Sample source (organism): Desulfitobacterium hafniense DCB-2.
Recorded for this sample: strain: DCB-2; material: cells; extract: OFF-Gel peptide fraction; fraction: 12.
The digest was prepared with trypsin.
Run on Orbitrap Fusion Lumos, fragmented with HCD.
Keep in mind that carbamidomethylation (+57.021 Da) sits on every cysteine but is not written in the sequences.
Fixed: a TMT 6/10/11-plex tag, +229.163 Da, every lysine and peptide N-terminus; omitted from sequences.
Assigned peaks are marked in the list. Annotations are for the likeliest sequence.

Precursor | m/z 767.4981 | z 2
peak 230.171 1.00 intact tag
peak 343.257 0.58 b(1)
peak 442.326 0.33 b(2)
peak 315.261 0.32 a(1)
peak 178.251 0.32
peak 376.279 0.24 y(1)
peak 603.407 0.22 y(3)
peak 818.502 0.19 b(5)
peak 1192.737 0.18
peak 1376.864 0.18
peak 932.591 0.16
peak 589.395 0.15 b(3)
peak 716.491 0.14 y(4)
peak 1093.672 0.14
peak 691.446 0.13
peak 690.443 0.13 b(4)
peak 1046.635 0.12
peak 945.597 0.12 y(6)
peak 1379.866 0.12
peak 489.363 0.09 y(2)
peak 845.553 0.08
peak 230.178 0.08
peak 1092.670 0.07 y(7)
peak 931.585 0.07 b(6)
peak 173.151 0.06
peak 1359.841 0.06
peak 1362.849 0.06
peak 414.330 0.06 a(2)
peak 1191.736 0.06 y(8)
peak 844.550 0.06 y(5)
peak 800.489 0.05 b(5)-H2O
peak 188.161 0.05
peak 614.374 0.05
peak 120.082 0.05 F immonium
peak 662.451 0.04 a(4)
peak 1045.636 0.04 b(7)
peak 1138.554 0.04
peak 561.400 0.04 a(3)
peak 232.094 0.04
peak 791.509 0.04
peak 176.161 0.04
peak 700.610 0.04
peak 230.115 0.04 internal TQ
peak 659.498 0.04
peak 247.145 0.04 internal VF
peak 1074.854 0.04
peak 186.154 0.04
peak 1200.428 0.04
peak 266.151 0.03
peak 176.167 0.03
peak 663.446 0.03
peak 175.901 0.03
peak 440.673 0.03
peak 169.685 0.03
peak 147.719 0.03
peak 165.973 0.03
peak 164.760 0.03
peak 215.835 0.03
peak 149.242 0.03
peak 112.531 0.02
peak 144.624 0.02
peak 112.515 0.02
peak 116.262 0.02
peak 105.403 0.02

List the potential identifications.
IVFTQINLK
Conf.: 0.99
Lower-ranked matches: nothing close